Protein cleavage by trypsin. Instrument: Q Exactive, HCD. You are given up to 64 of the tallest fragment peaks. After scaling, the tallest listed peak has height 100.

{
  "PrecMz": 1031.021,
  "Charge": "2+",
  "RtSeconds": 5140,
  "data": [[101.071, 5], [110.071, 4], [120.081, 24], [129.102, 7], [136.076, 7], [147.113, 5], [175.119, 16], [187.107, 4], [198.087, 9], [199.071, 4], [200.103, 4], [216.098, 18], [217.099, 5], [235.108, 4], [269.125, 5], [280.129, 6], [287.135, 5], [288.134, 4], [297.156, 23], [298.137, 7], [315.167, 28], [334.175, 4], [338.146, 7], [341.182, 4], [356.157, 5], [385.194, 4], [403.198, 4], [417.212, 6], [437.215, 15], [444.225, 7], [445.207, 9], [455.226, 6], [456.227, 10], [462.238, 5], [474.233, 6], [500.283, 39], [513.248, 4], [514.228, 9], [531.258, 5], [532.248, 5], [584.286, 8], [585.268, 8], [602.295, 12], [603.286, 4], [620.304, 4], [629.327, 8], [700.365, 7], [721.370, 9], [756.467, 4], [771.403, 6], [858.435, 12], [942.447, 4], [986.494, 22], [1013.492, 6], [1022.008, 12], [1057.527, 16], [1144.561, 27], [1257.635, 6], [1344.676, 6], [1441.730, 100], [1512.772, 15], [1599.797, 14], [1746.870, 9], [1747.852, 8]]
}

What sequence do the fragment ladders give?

Given a precursor m/z of 1031.021 and a charge of 2+, the neutral mass equals 2060.027 Da.

Here is the y series, read from the C-terminus and starting from water plus a proton (19.018):
y1 175.119: +156.101 = R
y? 500.283: +325.164 = a stretch of undetermined residues
y? 629.327: +129.044 = E
y? 700.365: +71.038 = A
y? 771.403: +71.038 = A
y? 858.435: +87.032 = S
y? 986.494: +128.059 = a gap that may be Q, or A + G (this step gives no order)
y? 1057.527: +71.033 = A
y? 1144.561: +87.034 = S
y? 1257.635: +113.074 = L/I
y? 1344.676: +87.041 = S
y? 1441.730: +97.054 = P
y? 1512.772: +71.042 = A
y? 1599.797: +87.025 = S
y? 1746.870: +147.073 = F
Taking the last y ion from MH+ leaves 314.16 = a gap that may be K + W (this step gives no order)

b ions, from the N-terminus, starting at a proton (1.007):
b2 216.098: +215.091 = a gap that may be N + T, or Q + S (this step gives no order)
b3 315.167: +99.069 = V
b4 462.238: +147.071 = F
b6 620.304: +158.066 = a gap that may be A + S, or G + T (this step gives no order)

These singly charged ions give only part of the sequence: [gap 215.091]VFSAPSLSA[gap 128.059]SAAE[gap 325.164]R. Read L as L or I.

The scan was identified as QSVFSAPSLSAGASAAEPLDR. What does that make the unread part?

QS weighs 215.091, for the gap of 215.091.
GA weighs 128.059, for the gap of 128.059.
PLD weighs 325.164, for the gap of 325.164.
Its calculated mass is 2060.017 Da, and the precursor gives 2060.027.

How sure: firm, 99%
Fragment ions:
ion	m/z
y1	175.119
y4	500.283
y5	629.327
y6	700.365
y7	771.403
y8	858.435
y10	986.494
y11	1057.527
y12	1144.561
y13	1257.635
y14	1344.676
y15	1441.730
y15 2+	721.370
y16	1512.772
y17	1599.797
y18	1746.870
b2	216.098
b3	315.167
b4	462.238
b6	620.304
b2-H2O	198.087
b2-NH3	199.071
b3-H2O	297.156
b3-NH3	298.137
b4-H2O	444.225
b4-NH3	445.207
b5-H2O	531.258
b6-H2O	602.295
b6-NH3	603.286
a1	101.071
prec-H2O 2+	1022.008
int SV	187.107
int AGA	200.103
int FS-H2O	217.099
int FS	235.108
int SAGA	287.135
int SVF	334.175
int FSAP	403.198
F immonium	120.081